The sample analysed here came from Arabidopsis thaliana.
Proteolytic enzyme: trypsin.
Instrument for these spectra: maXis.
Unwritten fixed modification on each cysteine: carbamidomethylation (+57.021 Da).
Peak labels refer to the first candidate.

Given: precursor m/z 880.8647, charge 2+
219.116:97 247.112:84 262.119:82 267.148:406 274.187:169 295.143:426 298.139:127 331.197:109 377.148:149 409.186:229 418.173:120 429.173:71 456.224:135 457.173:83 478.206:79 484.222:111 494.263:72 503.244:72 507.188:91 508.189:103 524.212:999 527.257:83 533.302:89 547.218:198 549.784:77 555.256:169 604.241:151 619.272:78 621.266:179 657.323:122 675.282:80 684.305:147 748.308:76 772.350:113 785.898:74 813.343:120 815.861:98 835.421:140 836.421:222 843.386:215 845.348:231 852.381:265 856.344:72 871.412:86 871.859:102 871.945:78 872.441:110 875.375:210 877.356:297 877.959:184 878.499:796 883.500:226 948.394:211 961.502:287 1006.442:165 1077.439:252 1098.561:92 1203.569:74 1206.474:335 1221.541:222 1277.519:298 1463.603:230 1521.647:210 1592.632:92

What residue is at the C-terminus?
That is arginine (R).

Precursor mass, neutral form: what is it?
Computed: 1759.715 Da. Method: (m/z − 1.00728) × 2.

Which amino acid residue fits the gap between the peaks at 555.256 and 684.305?
The gap is 129.049, which matches glutamate (E), residue mass 129.043.

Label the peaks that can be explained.
| m/z | ion |
|---|---|
| 274.19 | y(2) |
| 298.14 | b(3) |
| 456.22 | a(4) |
| 484.22 | b(4) |
| 555.26 | b(5) |
| 619.27 | y(5) |
| 684.31 | b(6) |
| 748.31 | y(6) |
| 813.34 | b(7) |
| 845.35 | y(14)^2 |
| 871.86 | precursor-18^2 |
| 877.36 | y(7) |
| 948.39 | y(8) |
| 1077.44 | y(9) |
| 1206.47 | y(10) |
| 1277.52 | y(11) |
| 1463.60 | y(12) |
| 1592.63 | y(13) |

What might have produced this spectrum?
APEWAEEAEEDDDVR (99%)

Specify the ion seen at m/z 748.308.
The peak at m/z 748.308 comes from y(6), that is, the last 6 residues (EDDDVR), charge 1+.